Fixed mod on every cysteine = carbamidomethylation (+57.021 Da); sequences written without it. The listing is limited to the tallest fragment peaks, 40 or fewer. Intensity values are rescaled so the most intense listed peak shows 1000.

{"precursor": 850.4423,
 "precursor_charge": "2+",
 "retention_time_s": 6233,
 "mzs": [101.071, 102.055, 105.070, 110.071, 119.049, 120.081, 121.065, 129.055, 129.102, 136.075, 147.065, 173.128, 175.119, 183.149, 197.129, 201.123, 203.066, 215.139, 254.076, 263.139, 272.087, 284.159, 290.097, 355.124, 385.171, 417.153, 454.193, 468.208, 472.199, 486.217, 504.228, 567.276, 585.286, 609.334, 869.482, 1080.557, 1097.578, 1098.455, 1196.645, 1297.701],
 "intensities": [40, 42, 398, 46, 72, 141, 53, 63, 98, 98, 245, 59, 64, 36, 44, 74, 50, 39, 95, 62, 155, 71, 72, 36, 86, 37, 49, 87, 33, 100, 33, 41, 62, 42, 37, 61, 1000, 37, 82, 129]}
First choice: N[Deamidated]SSLTVPMFLSLFSR [high]
Error: +2.9 ppm | Bonds covered: 8 of 14 | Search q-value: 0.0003 | From protein: Myb-binding protein 1A (Mybbp1a, Q7TPV4) | Location: 985-999 | Taxon: Mus musculus | Order not fixed by the main ion series: N1-S2, P7-M8, F9-L10, S11-S14
Matched peaks:
ion	m/z
imm(F)	120.081
int. SL-CO	173.128
y1	175.119
int. VP	197.129
int. SL	201.123
b2	203.066
int. LT	215.139
b3-H2O	272.087
b3	290.097
b4-H2O	385.171
b5-H2O	486.217
b5	504.228
b6-H2O	585.286
y5	609.334
y7	869.482
y9-NH3	1080.557
y9	1097.578
y10	1196.645
y11	1297.701

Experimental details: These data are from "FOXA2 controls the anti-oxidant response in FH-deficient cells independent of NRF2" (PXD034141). The sample is from Mus musculus. The sample: strain: Fh1-/- clone 1 cell line; material: cells; genotype: Fh1 knockout; time: 48 hours culture; extract: RIME immunoprecipitation, on-bead tryptic digest. Peptides were generated by digestion with trypsin. The mass spectrometer used was Q Exactive HF, with HCD as the fragmentation method.